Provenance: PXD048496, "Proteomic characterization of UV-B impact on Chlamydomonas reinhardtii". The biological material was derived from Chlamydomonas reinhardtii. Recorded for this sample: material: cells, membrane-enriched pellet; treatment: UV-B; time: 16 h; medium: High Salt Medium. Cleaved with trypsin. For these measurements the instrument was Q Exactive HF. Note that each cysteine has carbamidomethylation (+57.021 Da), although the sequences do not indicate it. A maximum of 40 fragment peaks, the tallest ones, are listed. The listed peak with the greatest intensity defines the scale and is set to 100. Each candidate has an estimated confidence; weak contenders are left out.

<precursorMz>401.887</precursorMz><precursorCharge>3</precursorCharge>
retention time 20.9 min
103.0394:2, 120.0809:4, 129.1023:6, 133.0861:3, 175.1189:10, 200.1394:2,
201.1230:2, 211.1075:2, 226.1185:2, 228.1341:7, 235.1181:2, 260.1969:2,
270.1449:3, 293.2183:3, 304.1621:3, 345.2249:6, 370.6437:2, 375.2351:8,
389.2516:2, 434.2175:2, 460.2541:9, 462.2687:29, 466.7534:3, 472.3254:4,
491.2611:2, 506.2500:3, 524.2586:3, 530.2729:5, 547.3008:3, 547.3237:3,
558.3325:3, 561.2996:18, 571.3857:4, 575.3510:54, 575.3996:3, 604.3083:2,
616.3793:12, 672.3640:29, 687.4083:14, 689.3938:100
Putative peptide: no confident match